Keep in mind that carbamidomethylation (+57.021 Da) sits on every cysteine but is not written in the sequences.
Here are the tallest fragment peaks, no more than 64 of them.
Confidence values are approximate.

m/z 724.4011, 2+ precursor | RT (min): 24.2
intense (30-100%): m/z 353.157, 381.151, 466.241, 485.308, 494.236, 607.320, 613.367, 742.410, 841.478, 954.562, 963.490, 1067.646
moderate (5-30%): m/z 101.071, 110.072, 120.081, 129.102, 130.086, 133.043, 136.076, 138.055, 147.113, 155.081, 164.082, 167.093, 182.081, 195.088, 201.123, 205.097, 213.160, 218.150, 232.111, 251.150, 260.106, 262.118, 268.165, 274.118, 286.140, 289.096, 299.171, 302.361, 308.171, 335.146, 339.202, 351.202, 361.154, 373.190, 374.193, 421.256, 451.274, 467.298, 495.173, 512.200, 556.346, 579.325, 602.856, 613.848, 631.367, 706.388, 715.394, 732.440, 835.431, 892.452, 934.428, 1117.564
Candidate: ADGHLLVEGAPGLAK (99%)
Chemical formula: C64H106N18O20 | Calculated mass: 1446.7831 Da | Mass error: +3.2 ppm | Intensity explained: 80% | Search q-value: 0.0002
Labelled peaks:
* 110.072 = imm H
* 129.102 = y1-H2O
* 130.086 = y1-NH3
* 147.113 = y1
* 155.081 = internal-PG
* 167.093 = internal-GH-CO
* 195.088 = internal-GH
* 201.123 = y2-NH3
* 213.160 = internal-LV
* 218.150 = y2
* 251.150 = internal-HL
* 268.165 = internal-PGL
* 286.140 = internal-VEG
* 308.171 = internal-GHL
* 339.202 = internal-APGL
* 353.157 = a4
* 381.151 = b4
* 421.256 = internal-GHLL
* 466.241 = a5
* 485.308 = y5
* 494.236 = b5
* 556.346 = y6
* 579.325 = a6
* 602.856 = y12^2
* 607.320 = b6
* 613.367 = y7
* 631.367 = y13^2
* 706.388 = b7
* 715.394 = precursor-H2O^2
* 742.410 = y8
* 835.431 = b8
* 841.478 = y9
* 892.452 = b9
* 954.562 = y10
* 963.490 = b10
* 1067.646 = y11
* 1117.564 = b12

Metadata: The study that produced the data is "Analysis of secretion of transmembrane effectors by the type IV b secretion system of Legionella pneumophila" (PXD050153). Species of origin: Legionella pneumophila. Proteins were digested with trypsin. Tandem mass spectra were obtained on Q Exactive by means of HCD fragmentation.